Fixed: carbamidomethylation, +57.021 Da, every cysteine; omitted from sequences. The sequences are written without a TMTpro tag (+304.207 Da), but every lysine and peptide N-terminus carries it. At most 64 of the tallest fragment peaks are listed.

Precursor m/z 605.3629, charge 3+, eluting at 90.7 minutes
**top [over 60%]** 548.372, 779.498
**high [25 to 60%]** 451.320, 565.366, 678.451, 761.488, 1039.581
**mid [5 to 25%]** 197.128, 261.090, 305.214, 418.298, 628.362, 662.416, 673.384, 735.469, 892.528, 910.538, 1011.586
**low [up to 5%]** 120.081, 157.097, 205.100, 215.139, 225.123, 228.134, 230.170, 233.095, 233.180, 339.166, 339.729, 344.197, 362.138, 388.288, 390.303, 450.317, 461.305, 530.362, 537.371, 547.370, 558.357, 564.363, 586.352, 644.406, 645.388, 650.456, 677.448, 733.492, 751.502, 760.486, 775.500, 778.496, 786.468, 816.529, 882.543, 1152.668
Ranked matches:
1. LFLTMEINPK	99%
Modifications: only the fixed ones
Molecular formula: C72[13C]14H142N14[15N]4O21S
Theoretical neutral mass: 1813.0669 Da
Share of listed intensity explained: 87%
Bond coverage: 9 of 9
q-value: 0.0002
Protein match: Cytoplasmic dynein 1 heavy chain 1 (Dync1h1, M0R9X8)
Location: 4124-4133
Taxon: Rattus norvegicus
Measured neutral mass: 1813.067 Da
Stretches of unproven order: none
Fragment assignments: 451.320 (y1); 548.372 (y2); 662.416 (y3); 775.500 (y4); 418.298 (b1); 565.366 (b2); 678.451 (b3); 779.498 (b4); 910.538 (b5); 1039.581 (b6); 1152.668 (b7); 530.362 (y2-H2O); 644.406 (y3-H2O); 645.388 (y3-NH3); 761.488 (b4-H2O); 892.528 (b5-H2O); 390.303 (a1); 537.371 (a2); 650.456 (a3); 751.502 (a4); 882.543 (a5); 1011.586 (a6); 197.128 (internal LT-H2O); 205.100 (internal TM-CO); 215.139 (internal LT); 228.134 (internal IN); 233.095 (internal TM); 261.090 (internal ME); 362.138 (internal TME); 120.081 (F immonium); 305.214 (cleaved tag)

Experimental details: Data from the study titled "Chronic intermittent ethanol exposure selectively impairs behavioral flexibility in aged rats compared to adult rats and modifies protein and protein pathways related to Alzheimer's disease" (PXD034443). Species sampled: Rattus norvegicus. Conditions of this sample: material: hippocampus; time: young adult (8 weeks old at start); tmt mix: ethanol gavage and water gavage rats; fraction: 21. Digest: trypsin. Instrument used: Q Exactive HF.